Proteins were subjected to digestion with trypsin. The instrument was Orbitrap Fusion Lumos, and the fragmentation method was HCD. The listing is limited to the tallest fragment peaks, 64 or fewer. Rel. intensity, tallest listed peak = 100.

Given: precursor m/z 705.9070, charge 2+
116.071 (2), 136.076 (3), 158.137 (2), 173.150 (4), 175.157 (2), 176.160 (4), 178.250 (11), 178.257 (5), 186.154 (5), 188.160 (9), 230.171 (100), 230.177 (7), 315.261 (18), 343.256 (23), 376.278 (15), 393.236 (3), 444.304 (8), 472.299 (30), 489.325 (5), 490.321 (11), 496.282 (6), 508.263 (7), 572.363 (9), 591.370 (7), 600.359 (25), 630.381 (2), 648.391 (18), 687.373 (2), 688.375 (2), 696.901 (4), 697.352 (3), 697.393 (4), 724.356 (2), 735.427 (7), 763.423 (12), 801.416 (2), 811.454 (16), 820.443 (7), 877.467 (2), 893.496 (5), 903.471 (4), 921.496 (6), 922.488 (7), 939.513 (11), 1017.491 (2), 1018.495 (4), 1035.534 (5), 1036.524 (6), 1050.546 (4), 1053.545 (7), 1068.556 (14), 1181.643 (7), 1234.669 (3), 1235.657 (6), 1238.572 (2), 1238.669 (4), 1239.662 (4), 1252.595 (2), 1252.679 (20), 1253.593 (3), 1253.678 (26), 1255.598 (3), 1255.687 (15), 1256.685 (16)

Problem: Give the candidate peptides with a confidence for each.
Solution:
1. [TMT6plex]-LEQYGTNK[TMT6plex] - 99%

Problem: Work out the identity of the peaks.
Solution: whole tag (230.17) | b2 (472.30) | b3 (600.36) | b1 (343.26) | y4 (648.39) | a1 (315.26) | y5 (811.45) | y1 (376.28) | y7 (1068.56) | b4 (763.42) | y6 (939.51) | y2 (490.32) | a3 (572.36) | a2 (444.30) | y6-NH3 (922.49) | a4 (735.43) | y3 (591.37) | b5 (820.44) | b6 (921.50) | b7 (1035.53) | a6 (893.50) | y7-H2O (1050.55) | p-H2O++ (696.90) | p-NH3++ (697.39) | Imm-Y (136.08) | y4-H2O (630.38)

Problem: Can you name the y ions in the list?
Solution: y1, y2, y3, y4, y5, y6 and y7.

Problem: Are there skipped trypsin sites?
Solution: No site was missed.

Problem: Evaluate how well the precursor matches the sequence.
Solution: With a calculated m/z of 705.9033, the error comes to +5.3 ppm.